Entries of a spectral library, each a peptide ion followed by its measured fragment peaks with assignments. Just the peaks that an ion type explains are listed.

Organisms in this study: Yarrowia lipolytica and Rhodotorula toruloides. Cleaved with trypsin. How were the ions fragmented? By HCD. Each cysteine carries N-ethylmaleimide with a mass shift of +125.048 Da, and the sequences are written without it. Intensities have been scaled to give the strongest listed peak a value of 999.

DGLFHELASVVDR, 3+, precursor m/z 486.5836
110.070 86 immonium H
120.080 118 immonium F
145.060 57 a2+
173.054 57 b2+
175.118 221 y1+
244.647 98 y4++
267.108 63 int HE
285.135 153 int FH
290.145 201 y2+
389.213 999 y3+
414.178 86 int FHE
488.281 347 y4+
513.272 73 y9++
575.314 896 y5+
586.806 344 y10++
643.343 147 y11++
646.349 359 y6+
671.859 110 y12++
699.305 196 b6+
759.428 123 y7+
812.394 313 b7+
883.431 255 b8+
888.480 206 y8+
952.450 292 b9-H2O+
970.468 158 b9+
Assignment confidence: almost certain

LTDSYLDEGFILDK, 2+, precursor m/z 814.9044
120.081 209 immonium F
136.075 198 immonium Y
187.144 319 a2+
215.139 366 b2+
261.161 192 int FI
262.139 226 y2+
375.226 414 y3+
417.199 244 b4+
562.252 228 b5-H2O+
580.260 211 b5+
808.365 205 b7+
821.437 359 y7+
936.471 845 y8+
1049.552 999 y9+
1212.612 344 y10+
1299.650 357 y11+
1414.691 795 y12+
Assignment confidence: almost certain

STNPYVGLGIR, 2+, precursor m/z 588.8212
136.075 32 immonium Y
161.091 43 a2+
171.075 95 b2-H2O+
175.118 57 y1+
184.108 17 int NP-CO
189.086 71 b2+
198.086 14 int TN-H2O
212.102 18 int NP
216.097 12 int TN
233.128 43 int PY-CO
261.122 39 int PY
285.118 65 b3-H2O+
303.130 26 b3+
345.224 60 y3+
375.166 33 int NPY
400.182 14 b4+
437.760 300 y8++
458.310 23 y4+
474.235 11 int NPYV
486.270 20 y9-NH3++
494.782 130 y9++
515.329 348 y5+
546.220 16 b5-NH3+
563.241 11 b5+
579.818 34 parent-H2O++
580.311 27 parent-NH3++
614.398 216 y6+
662.308 13 b6+
777.461 163 y7+
874.514 999 y8+
988.556 171 y9+
Assignment confidence: almost certain

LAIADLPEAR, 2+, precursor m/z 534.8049
157.132 322 a2+
175.118 34 y1+
185.127 467 b2+
246.155 89 y2+
256.164 40 int AIA
298.211 165 b3+
300.154 116 int IAD
341.253 29 a4+
369.248 47 b4+
371.191 40 int AIAD
413.238 44 int IADL
442.744 110 y8++
455.220 19 y4-NH3+
456.283 15 a5+
466.264 29 b5-H2O+
472.250 506 y4+
484.275 98 b5+
569.367 20 a6+
585.334 349 y5+
597.359 22 b6+
700.361 623 y6+
771.398 999 y7+
884.481 497 y8+
955.516 132 y9+
Assignment confidence: almost certain

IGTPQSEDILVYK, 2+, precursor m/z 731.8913
129.102 20 y1-H2O+
130.086 14 y1-NH3+
136.075 26 immonium Y
147.112 38 y1+
159.076 13 int GT
171.112 61 b2+
198.123 13 int PQ-CO
226.118 75 int PQ
272.160 57 b3+
292.165 12 y2-H2O+
310.176 133 y2+
409.244 41 y3+
442.193 13 int PQSE
522.328 33 y4+
538.786 20 y9-H2O++
547.788 12 y9++
557.221 23 int PQSED
587.309 37 y10-H2O++
587.802 66 y10-NH3++
596.316 999 y10++
635.412 35 y5+
637.835 277 y11-H2O++
646.836 163 y11++
666.341 63 y12-H2O++
670.305 17 int PQSEDI
722.887 234 parent-H2O++
750.438 29 y6+
810.362 12 b8-H2O+
879.480 44 y7+
941.452 14 b9+
966.511 220 y8+
1036.532 18 b10-H2O+
1076.564 14 y9-H2O+
1077.546 24 y9-NH3+
1094.569 80 y9+
1135.594 19 b11-H2O+
1153.609 12 b11+
1191.623 262 y10+
1292.676 14 y11+
Assignment confidence: almost certain